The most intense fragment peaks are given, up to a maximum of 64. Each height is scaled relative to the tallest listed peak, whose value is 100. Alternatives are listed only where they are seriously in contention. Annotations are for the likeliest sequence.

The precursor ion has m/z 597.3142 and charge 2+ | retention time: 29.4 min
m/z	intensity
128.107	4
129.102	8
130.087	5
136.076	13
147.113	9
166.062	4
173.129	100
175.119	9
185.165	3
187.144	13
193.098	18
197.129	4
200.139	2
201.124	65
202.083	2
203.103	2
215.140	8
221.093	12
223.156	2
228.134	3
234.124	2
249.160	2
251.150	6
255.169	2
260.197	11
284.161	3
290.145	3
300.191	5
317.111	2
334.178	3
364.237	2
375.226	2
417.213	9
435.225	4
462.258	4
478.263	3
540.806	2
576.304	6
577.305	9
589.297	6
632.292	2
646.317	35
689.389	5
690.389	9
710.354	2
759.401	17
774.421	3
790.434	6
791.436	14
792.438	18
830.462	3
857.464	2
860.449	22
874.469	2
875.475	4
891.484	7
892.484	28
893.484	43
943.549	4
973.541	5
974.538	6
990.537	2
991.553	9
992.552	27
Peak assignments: 175.119 = y1, 290.145 = y2, 589.297 = y5, 646.317 = y6, 759.401 = y7, 860.449 = y8, 973.541 = y9, 221.093 = b2, 334.178 = b3, 435.225 = b4, 478.263 = y9-H2O++, 417.213 = b4-H2O, 193.098 = a2, 228.134 = int IGG, 136.076 = Imm-Y, 974.538 = y9 isotope
Best match: GYLTIGGIEDR (prob. 0.99)
Mods: none | Elemental formula: C52H84N14O18 | Precursor error: +4.2 ppm | Explained intensity: 26% | Backbone bonds with an ion: 7 of 10 | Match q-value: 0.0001 | Neutral mass: 1192.614 Da

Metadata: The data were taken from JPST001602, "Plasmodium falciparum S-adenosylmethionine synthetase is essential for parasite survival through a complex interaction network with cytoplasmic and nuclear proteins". Proteolytic enzyme: trypsin. How were the ions fragmented? By HCD.